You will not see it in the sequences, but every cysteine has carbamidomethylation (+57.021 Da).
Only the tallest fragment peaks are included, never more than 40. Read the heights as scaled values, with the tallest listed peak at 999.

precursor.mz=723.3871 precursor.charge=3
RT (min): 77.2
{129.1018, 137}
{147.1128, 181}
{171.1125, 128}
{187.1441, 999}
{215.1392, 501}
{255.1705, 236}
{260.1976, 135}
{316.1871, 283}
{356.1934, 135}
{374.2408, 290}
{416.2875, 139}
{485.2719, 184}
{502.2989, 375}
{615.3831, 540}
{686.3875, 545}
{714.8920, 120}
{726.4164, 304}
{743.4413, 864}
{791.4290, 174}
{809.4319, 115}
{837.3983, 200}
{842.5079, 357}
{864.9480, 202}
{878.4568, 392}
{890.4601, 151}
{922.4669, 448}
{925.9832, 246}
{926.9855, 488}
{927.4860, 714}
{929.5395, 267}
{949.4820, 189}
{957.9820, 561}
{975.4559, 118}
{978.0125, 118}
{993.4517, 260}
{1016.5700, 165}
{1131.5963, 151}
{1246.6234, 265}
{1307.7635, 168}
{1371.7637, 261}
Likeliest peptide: TLTPPPTTIDDSSVQIQNLK
Posterior probability: 0.99
Modifications: none
Molecular formula: C94H158N24O34
Monoisotopic mass: 2167.1372 Da
Precursor mass error: +1.0 ppm
Share of listed intensity explained: 66%
Protein match: Uncharacterized protein (KIW84_064008, A0A9D4WBJ9)
Position in protein: 18-37
Organism: Pisum sativum
Observed mass: 2167.139 Da
Order not shown by the fragments: T1-L2, P5-T8
Annotated peaks: 147.1128: y1 +K; 260.1976: y2 +L; 374.2408: y3 +N; 502.2989: y4 +Q; 615.3831: y5 +I; 743.4413: y6 +Q; 842.5079: y7 +V; 929.5395: y8 +S; 1016.5700: y9 +S; 1131.5963: y10 +D; 1246.6234: y11 +D; 878.4568: y16^2; 926.9855: y17^2 +P; 215.1392: b2 +TL; 316.1871: b3 +T; 809.4319: b8; 129.1018: y1-H2O; 485.2719: y4-NH3; 726.4164: y6-NH3; 791.4290: b8-H2O; 187.1441: a2; 356.1934: internal-IQN; 927.4860: y17^2 iso1

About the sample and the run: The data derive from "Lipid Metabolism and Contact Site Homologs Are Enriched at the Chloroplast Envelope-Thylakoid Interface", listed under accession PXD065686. The sample analysed here came from Lathyrus oleraceus. Experimental condition: material: chloroplast membrane fraction; extract: sucrose gradient membrane fraction, in-gel tryptic digest. Digest: trypsin. The measurements were made on Orbitrap Eclipse.